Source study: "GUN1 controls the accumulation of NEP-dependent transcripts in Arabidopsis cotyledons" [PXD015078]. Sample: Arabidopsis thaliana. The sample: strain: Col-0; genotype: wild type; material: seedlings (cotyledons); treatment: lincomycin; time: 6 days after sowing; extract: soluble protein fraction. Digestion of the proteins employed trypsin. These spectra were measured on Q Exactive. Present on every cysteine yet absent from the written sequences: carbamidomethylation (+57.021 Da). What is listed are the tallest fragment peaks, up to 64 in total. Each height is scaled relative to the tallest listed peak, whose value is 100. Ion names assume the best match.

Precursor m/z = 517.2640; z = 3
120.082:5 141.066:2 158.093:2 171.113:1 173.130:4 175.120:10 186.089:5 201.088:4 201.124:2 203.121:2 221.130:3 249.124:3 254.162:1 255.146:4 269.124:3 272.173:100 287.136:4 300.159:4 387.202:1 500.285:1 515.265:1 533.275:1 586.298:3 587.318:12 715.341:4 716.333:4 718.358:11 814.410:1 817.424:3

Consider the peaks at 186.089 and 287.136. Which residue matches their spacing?
The difference is 101.047, which corresponds to threonine (T), residue mass 101.048.

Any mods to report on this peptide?
None.

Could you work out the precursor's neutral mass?
The calculation (m/z − 1.00728) × 3 returns 1548.770 Da.

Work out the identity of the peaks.
272.173 [y2] | 587.318 [y5] | 718.358 [y6] | 175.120 [y1] | 186.089 [b2] | 120.082 [immonium F] | 255.146 [y2-NH3] | 716.333 [b7-NH3] | 173.130 [SL-CO internal] | 300.159 [VAE internal] | 287.136 [b3] | 201.088 [AE internal] | 715.341 [b7-H2O] | 249.124 [TF internal] | 817.424 [y7] | 586.298 [b6-H2O] | 269.124 [b3-H2O] | 221.130 [TF-CO internal] | 201.124 [SL internal] | 158.093 [a2] | 814.410 [b8-H2O] | 254.162 [y2-H2O] | 387.202 [y3] | 500.285 [y4] | 171.113 [VA internal] | 515.265 [b5-H2O] | 533.275 [b5]

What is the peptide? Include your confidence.
ANTFVAEVMSLDPR
Est. probability: 99%

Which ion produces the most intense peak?
m/z 272.173, ion y2, the last 2 residues (PR), charge 1+.

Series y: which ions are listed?
y1, y2, y3, y4, y5, y6 and y7.

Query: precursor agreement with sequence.
The calculated value is m/z 517.2608, and the resulting error is +6.1 ppm.

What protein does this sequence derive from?
Malate dehydrogenase 1, peroxisomal (PMDH1, O82399), residues 195 to 208 (not unique: other genes encoding it, 1).